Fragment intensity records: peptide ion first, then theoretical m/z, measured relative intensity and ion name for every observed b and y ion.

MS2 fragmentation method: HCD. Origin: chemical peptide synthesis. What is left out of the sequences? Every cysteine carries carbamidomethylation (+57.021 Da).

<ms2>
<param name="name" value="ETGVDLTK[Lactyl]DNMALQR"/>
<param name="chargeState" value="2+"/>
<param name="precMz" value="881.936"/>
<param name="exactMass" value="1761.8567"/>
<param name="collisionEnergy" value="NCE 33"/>
<mass>1376.684 1261.657 1148.573 1047.525 847.409 732.382 618.339 487.299 387.187 303.178 288.119 175.119</mass>
<height>65 25 62 43 37 17 10 7 31 14 11 100</height>
<assignment>"y11" "y10" "y9" "y8" "y7" "y6" "y5" "y4" "b4" "y2" "b3" "y1"</assignment>
</ms2>

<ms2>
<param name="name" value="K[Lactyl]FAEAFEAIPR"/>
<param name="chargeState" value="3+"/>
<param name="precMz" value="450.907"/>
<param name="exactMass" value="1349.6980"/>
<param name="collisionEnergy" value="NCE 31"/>
<mass>966.457 932.484 895.420 803.441 766.377 732.404 619.309 585.336 548.271 502.264 456.293 448.213 385.256 348.192 272.172 228.650 175.119 136.589</mass>
<height>2 1 7 1 6 6 21 47 12 3 99 4 24 31 67 1 100 5</height>
<assignment>"b8" "y8" "b7" "y7" "b6" "y6" "b5" "y5" "b4" "y9^2" "y4" "b7^2" "y3" "b2" "y2" "y4^2" "y1" "y2^2"</assignment>
</ms2>

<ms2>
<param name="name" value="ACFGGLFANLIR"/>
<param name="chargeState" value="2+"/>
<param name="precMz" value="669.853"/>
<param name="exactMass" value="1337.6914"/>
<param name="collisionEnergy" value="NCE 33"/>
<mass>1107.631 960.562 903.541 846.520 733.436 606.270 586.367 515.330 493.186 436.165 401.287 379.143 288.203 232.075 175.119</mass>
<height>100 86 28 11 48 1 22 8 1 1 3 1 6 43 16</height>
<assignment>"y10" "y9" "y8" "y7" "y6" "b6" "y5" "y4" "b5" "b4" "y3" "b3" "y2" "b2" "y1"</assignment>
</ms2>

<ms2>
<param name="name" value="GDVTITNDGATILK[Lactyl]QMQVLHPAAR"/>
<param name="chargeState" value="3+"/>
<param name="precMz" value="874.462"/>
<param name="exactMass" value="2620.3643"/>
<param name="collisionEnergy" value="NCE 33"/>
<mass>1677.947 1576.899 1463.815 1350.731 1271.648 1175.631 1150.615 1125.107 1068.565 1022.556 1018.041 961.020 903.506 891.516 839.477 788.953 763.457 732.411 675.869 664.389 575.811 551.305 511.782 486.256 414.246 373.172 317.193 272.124 246.156 175.119 173.056</mass>
<height>7 8 41 37 2 11 42 7 19 31 8 6 15 20 8 3 14 9 12 27 2 48 1 4 100 34 5 17 5 24 6</height>
<assignment>"y14" "y13" "y12" "y11" "b13" "y21^2" "y10" "y20^2" "y19^2" "y9" "y18^2" "y17^2" "y16^2" "y8" "y14^2" "y13^2" "y7" "y12^2" "y11^2" "y6" "y10^2" "y5" "y9^2" "b5" "y4" "b4" "y3" "b3" "y2" "y1" "b2"</assignment>
</ms2>

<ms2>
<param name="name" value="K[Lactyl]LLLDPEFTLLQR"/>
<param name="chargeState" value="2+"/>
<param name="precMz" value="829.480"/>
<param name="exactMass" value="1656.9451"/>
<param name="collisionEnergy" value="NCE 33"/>
<mass>1457.836 1344.752 1231.668 1118.584 1003.557 906.504 777.462 678.395 655.403 630.393 540.376 529.346 427.292 416.262 314.207 303.178 175.119</mass>
<height>4 22 19 25 100 2 7 2 2 4 2 3 34 3 27 2 8</height>
<assignment>"y12" "y11" "y10" "y9" "y8" "y7" "y6" "b11^2" "b5" "y5" "b4" "y4" "b3" "y3" "b2" "y2" "y1"</assignment>
</ms2>

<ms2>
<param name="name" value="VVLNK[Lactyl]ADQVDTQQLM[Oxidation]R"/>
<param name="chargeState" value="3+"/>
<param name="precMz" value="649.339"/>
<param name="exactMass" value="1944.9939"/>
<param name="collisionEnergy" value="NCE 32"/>
<mass>1134.557 1006.499 940.510 907.430 874.436 812.451 792.403 756.389 692.359 691.356 660.814 628.330 626.387 625.296 563.297 503.753 470.759 454.219 435.238 426.271 406.729 396.705 346.181 322.154 312.228 199.144 175.119</mass>
<height>14 14 18 95 9 12 67 17 21 38 9 19 22 4 73 3 3 7 27 24 23 15 5 38 14 51 100</height>
<assignment>"y9" "y8" "b8" "y7" "y14^2" "b7" "y6" "b13^2" "b12^2" "y5" "y11^2" "b11^2" "b5" "y10^2" "y4" "y8^2" "b8^2" "y7^2" "y3" "b4" "b7^2" "y6^2" "y5^2" "y2" "b3" "b2" "y1"</assignment>
</ms2>

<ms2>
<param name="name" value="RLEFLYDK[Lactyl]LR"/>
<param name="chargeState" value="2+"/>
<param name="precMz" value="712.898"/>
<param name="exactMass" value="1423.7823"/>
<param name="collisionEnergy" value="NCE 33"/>
<mass>1268.688 1250.678 1155.604 1137.594 1026.562 937.478 879.493 822.451 766.409 659.388 603.346 546.303 488.319 440.250 399.235 288.203 270.192 175.119</mass>
<height>33 16 26 28 27 100 9 11 14 10 6 6 91 2 18 5 5 47</height>
<assignment>"y9" "b9" "y8" "b8" "y7" "b7" "y6" "b6" "y5" "b5" "y4" "b4" "y3" "y6^2" "b3" "y2" "b2" "y1"</assignment>
</ms2>